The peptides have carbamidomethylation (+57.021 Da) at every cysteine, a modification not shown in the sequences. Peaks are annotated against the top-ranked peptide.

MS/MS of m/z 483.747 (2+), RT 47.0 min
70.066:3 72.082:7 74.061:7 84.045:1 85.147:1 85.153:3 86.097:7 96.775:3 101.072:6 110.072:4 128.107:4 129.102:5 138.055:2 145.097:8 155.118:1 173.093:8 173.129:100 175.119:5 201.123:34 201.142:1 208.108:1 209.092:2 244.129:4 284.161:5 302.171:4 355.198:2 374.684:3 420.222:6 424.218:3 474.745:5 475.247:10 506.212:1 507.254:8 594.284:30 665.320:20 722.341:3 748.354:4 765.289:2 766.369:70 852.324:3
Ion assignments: 72.082: immonium V; 74.061: a1; 145.097: int. TA-CO; 173.093: int. TA; 173.129: a2; 175.119: y1; 201.123: b2; 284.161: b3-H2O; 302.171: b3; 355.198: b4-H2O; 374.684: y8-H2O^2+; 420.222: y4; 424.218: y9-H2O^2+; 474.745: precursor-H2O^2+; 507.254: y5; 594.284: y6; 665.320: y7; 748.354: y8-H2O; 766.369: y8
Ranked matches:
#1 TVTASSGSTR (confidence 99%)
PTMs: none
Formula: C37H67N13O17
Termini: one end was not made by the enzyme

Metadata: Digestion was done with trypsin. Instrument used: Q Exactive. Fragmentation used: HCD.